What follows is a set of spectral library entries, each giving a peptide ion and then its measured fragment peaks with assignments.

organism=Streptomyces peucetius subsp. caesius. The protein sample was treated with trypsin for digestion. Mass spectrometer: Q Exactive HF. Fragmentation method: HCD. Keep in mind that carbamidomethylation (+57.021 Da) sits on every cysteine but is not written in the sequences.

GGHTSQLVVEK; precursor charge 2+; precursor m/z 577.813
80.092   0.059
84.045   0.185 = Imm-E-H2O
84.081   0.399 = Imm-K-NH3
86.097   0.790 = Imm-L/I
98.300   0.056
101.072   0.095 = Imm-Q
102.055   0.122 = Imm-E
110.072   1.000 = Imm-H
120.081   0.135
129.086   0.064
129.103   0.487 = y1-H2O
130.086   0.301 = y1-NH3
136.076   0.077
137.843   0.090
143.118   0.073
147.113   0.427 = y1
150.009   0.060
158.092   0.088
166.469   0.060
171.149   0.115
173.129   0.086
175.119   0.265
178.079   0.056
185.165   0.493 = internal LV-CO
191.103   0.089
198.088   0.091
201.123   0.087
213.161   0.323 = internal LV
225.008   0.221
234.099   0.208 = b3-H2O
239.114   0.144 = internal HT
240.135   0.221
246.153   0.077
251.149   0.079
252.110   0.242 = b3
258.145   0.376 = y2-H2O
276.156   0.254 = y2
301.510   0.148
317.193   0.219
324.132   0.120
329.183   0.084 = internal SQL
353.157   0.095 = b4
364.691   0.092
375.223   0.227 = y3
409.220   0.082
430.225   0.079
462.732   0.097
471.242   0.105
489.242   0.310
505.270   0.089
511.784   0.196 = y9-H2O²⁺
512.776   0.090
520.782   0.194 = y9²⁺
560.286   0.217
568.244   0.117 = b6
568.801   0.156 = parent-H2O²⁺
616.335   0.070
645.333   0.323
663.319   0.125 = b7-H2O
681.337   0.333 = b7
728.370   0.130
749.741   0.077
762.385   0.137 = b8-H2O
770.384   0.096
780.391   0.229 = b8
802.465   0.150 = y7
826.390   0.095
839.207   0.075
842.409   0.189
843.432   0.084
903.516   0.214 = y8
925.455   0.086
941.479   0.138
990.485   0.084 = b10-H2O
Reliability: 99%

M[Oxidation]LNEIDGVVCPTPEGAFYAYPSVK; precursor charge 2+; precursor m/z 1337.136
185.093   0.086 = internal PS
197.130   0.051 = b2-CH4SO
211.147   0.052
226.082   0.070 = internal NE-H2O
233.132   0.177 = a2
244.093   0.219 = internal NE
244.170   0.056
246.182   0.092 = y2
261.127   0.377 = b2
266.151   0.121 = internal PSV-H2O
272.124   0.077 = internal DGV
284.124   0.083 = internal PEG
284.159   0.057 = internal PSV
301.524   0.112
339.168   0.079 = internal LNE-H2O
357.175   0.167 = internal LNE
375.170   0.304 = b3
385.170   0.070 = internal TPEG
412.258   0.085 = y4-H2O
418.260   0.055
419.156   0.059
430.266   1.000 = y4
440.214   0.151 = b4-CH4SO
474.233   0.065
487.191   0.067 = b4-NH3
504.213   0.559 = b4
529.221   0.059
532.248   0.065
553.286   0.059
558.261   0.063
575.316   0.050 = y5-H2O
582.286   0.062
589.300   0.097 = a5
593.336   0.268 = y5
593.421   0.054
594.332   0.077
600.288   0.070
610.269   0.054
617.298   0.170 = b5
628.290   0.088
664.367   0.161 = y6
671.336   0.064
672.336   0.071
732.331   0.104 = b6
736.330   0.106
771.350   0.060
775.336   0.090
789.356   0.069 = b7
824.419   0.120 = b8-CH4SO
827.425   0.178 = y7
871.388   0.117 = b8-NH3
888.420   0.115 = b8
900.417   0.083
906.461   0.067
934.426   0.118
974.493   0.146 = y8
1045.529   0.060 = y9
1098.474   0.078
1102.548   0.107 = y10
1257.540   0.074
1328.653   0.359 = y12
1508.752   0.069 = y14-H2O
1512.703   0.056
1526.760   0.599 = y14
1686.777   0.423 = y15
1785.872   0.272 = y16
1942.930   0.107
2056.966   0.091 = y19
2057.941   0.079
Reliability: 99%

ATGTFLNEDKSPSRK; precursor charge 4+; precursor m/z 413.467
114.664   0.067
115.985   0.080
120.073   0.092
120.081   1.000 = Imm-F
123.765   0.068
127.087   0.086
129.103   0.415 = y1-H2O
131.082   0.219 = internal TG-CO
145.098   0.361 = a2
159.076   0.254 = internal TG
173.092   0.243 = b2
221.128   0.202
224.814   0.207
224.837   0.156
226.081   0.087 = internal NE-H2O
226.120   0.099
228.134   0.111 = internal LN
233.165   0.258
244.093   0.121 = internal NE
244.154   0.144 = y4²⁺
278.661   0.103 = y5-H2O²⁺
288.134   0.124
301.518   0.140
313.152   0.084 = b4-H2O
331.811   0.094
359.120   0.105 = internal NED
359.204   0.173
442.202   0.090
446.236   0.085
464.216   0.097
464.723   0.227
465.218   0.170
487.299   0.521 = y4
522.262   0.127 = y9-NH3²⁺
530.771   0.429 = y9²⁺
574.331   0.732 = y5
587.316   0.250 = y10²⁺
596.807   0.108
660.844   0.110 = y11²⁺
661.344   0.114 = y11²⁺ isotope
702.419   0.204 = y6
817.442   0.136 = y7
1043.529   0.097
1131.069   0.102
1569.324   0.086
Reliability: 99%

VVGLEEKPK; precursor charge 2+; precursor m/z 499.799
70.066   0.661 = Imm-P
72.081   0.836 = Imm-V
74.061   0.443
84.045   0.152 = Imm-E-H2O
84.081   0.340 = Imm-K-NH3
86.097   0.210 = Imm-L/I
88.074   0.053
98.061   0.052
101.071   0.101
110.072   0.195
116.071   0.157
125.071   0.053
127.256   0.042
129.065   0.063
129.103   0.572 = y1-H2O
130.066   0.083
130.087   0.203 = y1-NH3
139.251   0.051
143.082   0.063
143.118   0.132
147.113   0.236 = y1
155.094   0.069
157.097   0.068
159.091   0.064
161.093   0.238
169.133   0.183
171.113   0.135
171.149   1.000 = a2
173.128   0.106
175.118   0.085
186.087   0.062
189.087   0.062
197.130   0.087
199.144   0.278 = b2
202.378   0.048
240.134   0.171
244.165   0.111 = y2
245.129   0.045
249.098   0.064
256.166   0.112 = b3
258.145   0.169
259.092   0.107
275.170   0.051
297.158   0.064
300.155   0.064 = internal GLE
301.507   0.156
332.193   0.138
333.191   0.090
353.981   0.051
372.261   0.087 = y3
375.254   0.049
382.712   0.066
383.211   0.100
408.212   0.068
421.217   0.060
429.197   0.130 = internal GLEE
440.729   0.059
450.258   0.058 = y8²⁺
459.231   0.128
467.758   0.234
518.275   0.069
560.299   0.052
568.295   0.089
569.308   0.070
580.281   0.060
596.287   0.185
615.322   0.100
630.344   0.129 = y5
645.322   0.079
653.846   0.110
688.847   0.084
697.363   0.074
697.878   0.085
702.356   0.122
732.371   0.101
800.453   0.428 = y7
Reliability: 99%

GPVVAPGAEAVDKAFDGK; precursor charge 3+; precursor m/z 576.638
120.081   0.593 = Imm-F
127.087   0.696 = a2
129.103   0.235 = y1-H2O
141.102   0.211 = internal AP-CO
146.036   0.065
155.081   1.000 = b2
169.097   0.188 = internal AP
169.134   0.169
171.113   0.065 = internal VA
173.093   0.112
175.119   0.159
199.071   0.129
204.135   0.458 = y2
207.114   0.167
217.098   0.330
226.119   0.278 = internal APG
226.155   0.194 = a3
248.763   0.081
254.151   0.451 = b3
255.150   0.088
272.173   0.130
297.194   0.120
301.528   0.160
308.198   0.070
309.158   0.083
319.161   0.151 = y3
325.187   0.211 = internal VAPG
325.223   0.129
327.164   0.074
338.179   0.115
355.160   0.120 = internal PGAE
377.224   0.139
385.222   0.080
394.227   0.126
396.263   0.137
419.240   0.167
426.198   0.092 = internal PGAEA
451.266   0.188
466.228   0.079 = y4
518.310   0.096
519.312   0.099
537.266   0.089 = y5
566.293   0.249
604.305   0.125 = y12²⁺
616.374   0.085
619.354   0.209
643.819   0.122 = y13-H2O²⁺
652.826   0.707 = y13²⁺
665.359   0.128 = y6
679.369   0.137
688.347   0.191 = y14²⁺
690.392   0.070
691.400   0.082
753.426   0.090
780.386   0.201 = y7
787.445   0.769
789.443   0.115
879.454   0.146 = y8
916.483   0.068
950.488   0.180 = y9
1004.512   0.115
1079.537   0.151 = y10
1207.585   0.205 = y12
1304.608   0.072
Reliability: 99%

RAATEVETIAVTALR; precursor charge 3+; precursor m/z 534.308
115.087   0.058
120.081   0.176
127.050   0.078
129.066   0.094
129.103   0.355
130.087   0.052
131.082   0.156
136.076   0.121
143.118   0.127 = internal AV-CO
145.061   0.055
147.113   0.066
157.134   0.065 = internal IA-CO
158.093   0.122 = y1-NH3
159.077   0.122
169.134   0.060
171.113   0.088 = internal AV
173.056   0.087
173.093   0.077 = internal AT
173.128   0.061 = internal VT-CO
175.119   0.551 = y1
183.113   0.141 = internal VT-H2O
183.150   0.106
185.129   0.071 = internal IA
186.088   0.061
186.123   0.104
187.144   0.188 = internal TI-CO
195.075   0.081
196.145   0.061
197.129   0.117 = internal TI-H2O
199.181   0.128
201.124   0.151 = internal VT
204.134   0.084
211.145   0.093
213.087   0.135
214.155   0.095
215.139   0.070 = internal TI
226.119   0.087
228.135   0.074
230.078   0.051
240.098   0.072
240.134   0.150
254.151   0.097
257.164   0.094
258.144   0.057
271.177   0.118 = y2-NH3
272.164   0.057
276.172   0.113
285.160   0.049
286.141   0.264
286.179   0.049 = internal TIA
288.203   0.063 = y2
312.156   0.055
315.168   0.074
318.181   0.053
325.188   0.051
342.214   0.049 = y3-NH3
343.162   0.058
356.197   0.109
359.241   0.128 = y3
370.136   0.074
374.251   0.105
411.237   0.066
420.713   0.097 = b8-H2O²⁺
429.246   0.513
429.718   0.086 = b8²⁺
437.761   0.064
460.288   0.461 = y4
463.258   0.111
466.273   0.127
487.337   0.158
491.304   0.048
501.285   0.084
509.306   0.128
523.785   0.177
529.274   0.528 = b5
557.339   0.107
559.363   0.502 = y5
600.347   0.068 = a6
602.819   0.136
616.376   0.177
628.343   0.365 = b6
630.395   1.000 = y6
704.411   0.281
715.449   0.128
719.451   0.100
729.390   0.104 = a7
743.480   0.153 = y7
757.385   0.382 = b7
814.406   0.094
830.435   0.084 = a8
840.423   0.426 = b8-H2O
844.510   0.190
858.433   0.311 = b8
874.512   0.067
931.535   0.089
971.509   0.063 = b9
972.536   0.077
973.557   0.080
1042.561   0.079 = b10
1046.554   0.089
Reliability: 99%